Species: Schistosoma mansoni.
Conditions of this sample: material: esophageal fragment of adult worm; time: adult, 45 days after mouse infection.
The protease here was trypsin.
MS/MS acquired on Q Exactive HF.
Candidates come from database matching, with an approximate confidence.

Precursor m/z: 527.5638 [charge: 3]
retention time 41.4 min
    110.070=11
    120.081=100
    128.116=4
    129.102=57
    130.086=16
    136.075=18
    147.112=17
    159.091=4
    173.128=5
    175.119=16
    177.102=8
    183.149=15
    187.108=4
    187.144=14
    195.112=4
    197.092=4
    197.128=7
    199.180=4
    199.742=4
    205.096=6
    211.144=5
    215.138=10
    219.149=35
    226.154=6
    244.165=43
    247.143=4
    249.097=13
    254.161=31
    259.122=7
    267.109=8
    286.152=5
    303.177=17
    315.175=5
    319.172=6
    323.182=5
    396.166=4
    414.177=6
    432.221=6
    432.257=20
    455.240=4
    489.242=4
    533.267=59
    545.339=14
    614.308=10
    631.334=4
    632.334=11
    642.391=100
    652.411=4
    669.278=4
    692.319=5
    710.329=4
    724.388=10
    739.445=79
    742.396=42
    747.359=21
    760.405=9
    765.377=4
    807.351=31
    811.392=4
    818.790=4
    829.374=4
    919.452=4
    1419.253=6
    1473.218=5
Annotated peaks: imm(H) (110.070), imm(F) (120.081), imm(W) (159.091), y1 (175.119), b2-H2O (249.097), b2 (267.109), y2-NH3 (286.152), y2 (303.177), b3-H2O (396.166), b3 (414.177), y3 (432.221), y4 (533.267), y5 (632.334), b5-H2O (669.278), y6 (747.359)
Putative peptide: EHFWSM[Oxidation]DVTEQR
How sure: high, 99%
Modifications: oxidation on M6 | Matched intensity: 29% | Backbone bonds with an ion: 8 of 11 | Residues whose order the peaks leave open: E1-H2, W4-M6